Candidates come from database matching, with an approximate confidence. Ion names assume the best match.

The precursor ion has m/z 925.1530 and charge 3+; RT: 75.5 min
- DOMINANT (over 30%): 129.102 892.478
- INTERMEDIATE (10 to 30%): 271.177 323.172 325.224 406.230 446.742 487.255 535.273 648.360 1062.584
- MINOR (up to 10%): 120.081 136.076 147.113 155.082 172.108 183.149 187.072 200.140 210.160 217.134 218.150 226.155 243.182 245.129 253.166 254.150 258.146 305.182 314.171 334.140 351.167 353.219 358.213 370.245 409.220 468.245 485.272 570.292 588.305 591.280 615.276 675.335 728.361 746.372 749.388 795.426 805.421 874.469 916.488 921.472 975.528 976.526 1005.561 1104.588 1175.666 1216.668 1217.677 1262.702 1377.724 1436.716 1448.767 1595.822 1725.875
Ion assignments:
147.11  y1 +K
218.15  y2 +A
305.18  y3 +S
406.23  y4 +T
535.27  y5 +E
648.36  y6 +L
795.43  y7 +F
892.48  y8 +P
446.74  y8^2
1005.56  y9 +I
1062.58  y10 +G
1175.67  y11 +L
1262.70  y12 +S
1377.72  y13 +D
1448.77  y14 +A
1595.82  y15 +F
172.11  b1 +[+43.0058]-K
271.18  b2 +V
370.25  b3 +V
485.27  b4 +D
749.39  b6 +YT
921.47  b8 +TA
129.10  y1-18
200.14  y2-18
874.47  y8-18
253.17  b2-18
254.15  b2-17
353.22  b3-17
468.25  b4-17
243.18  a2
187.07  AD internal
217.13  PF-28 internal
245.13  PF internal
258.15  KE internal
314.17  VVD internal
334.14  FAD internal
358.21  IPF internal
487.26  PFLE internal
588.31  PFLET internal
675.34  PFLETS internal
120.08  immonium F
136.08  immonium Y
Peptide candidates:
  [+43.0058]-KVVDYTTAKEFADSLGIPFLETSAK (99%)
Mods: carbamylation on the N-terminus
Error: +5.4 ppm
Bonds covered: 21 of 24
Organism: Homo sapiens
Observed mass: 2772.437 Da

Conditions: The sample was sourced from Homo sapiens. Experimental condition: clinical group: histologically normal; time: adult; material: natural killer cells; extract: basic reversed-phase peptide fractionation; method: basic reversed-phase fractionation, LTQ Orbitrap Elite; fraction: 12. The proteins were cleaved with trypsin. Which fragmentation method? HCD.